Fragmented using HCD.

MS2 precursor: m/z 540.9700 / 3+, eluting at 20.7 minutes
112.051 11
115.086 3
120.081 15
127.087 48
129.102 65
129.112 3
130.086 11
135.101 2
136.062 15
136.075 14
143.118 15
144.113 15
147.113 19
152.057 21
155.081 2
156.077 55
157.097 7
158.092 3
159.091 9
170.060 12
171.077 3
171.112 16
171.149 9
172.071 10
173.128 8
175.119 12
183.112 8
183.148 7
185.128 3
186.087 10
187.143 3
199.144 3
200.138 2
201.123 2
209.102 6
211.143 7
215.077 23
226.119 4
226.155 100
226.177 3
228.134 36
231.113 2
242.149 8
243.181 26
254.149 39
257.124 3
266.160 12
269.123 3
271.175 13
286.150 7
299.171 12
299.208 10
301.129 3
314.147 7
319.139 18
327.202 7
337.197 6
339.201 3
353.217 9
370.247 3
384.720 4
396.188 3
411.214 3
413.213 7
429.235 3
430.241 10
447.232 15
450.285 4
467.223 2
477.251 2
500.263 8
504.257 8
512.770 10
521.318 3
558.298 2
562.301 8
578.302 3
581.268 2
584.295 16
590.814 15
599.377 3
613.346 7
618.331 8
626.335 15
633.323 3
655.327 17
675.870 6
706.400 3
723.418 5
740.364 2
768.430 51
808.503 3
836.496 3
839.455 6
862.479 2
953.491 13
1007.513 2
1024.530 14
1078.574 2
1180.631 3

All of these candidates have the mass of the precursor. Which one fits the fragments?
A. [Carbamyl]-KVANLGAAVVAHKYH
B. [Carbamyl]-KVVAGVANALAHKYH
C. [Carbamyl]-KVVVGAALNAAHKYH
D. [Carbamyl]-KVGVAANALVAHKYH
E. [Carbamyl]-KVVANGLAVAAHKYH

Candidate B, [Carbamyl]-KVVAGVANALAHKYH. Matched b and y ions stand at 9 for A, 18 for B, 13 for C, 8 for D and 11 for E.

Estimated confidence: very high, 98%
Ions assigned: [(127.087, "b2-H2O++"), (136.075, "Y immonium"), (144.113, "a1"), (156.077, "y1"), (228.134, "internal VAG"), (243.181, "a2"), (254.149, "b2-NH3"), (257.124, "internal ANA"), (271.175, "b2"), (299.171, "internal NAL"), (301.129, "y2-H2O"), (319.139, "y2"), (327.202, "internal VVAG"), (337.197, "internal AHK"), (353.217, "b3-NH3"), (370.247, "b3"), (447.232, "y3"), (450.285, "internal LAHK"), (477.251, "y8++"), (500.263, "internal AHKY"), (504.257, "y9-NH3++"), (512.770, "y9++"), (562.301, "y10++"), (584.295, "y4"), (590.814, "y11++"), (626.335, "y12++"), (655.327, "y5"), (675.870, "y13++"), (768.430, "y6"), (839.455, "y7"), (953.491, "y8"), (1007.513, "y9-NH3"), (1024.530, "y9"), (1180.631, "y11")]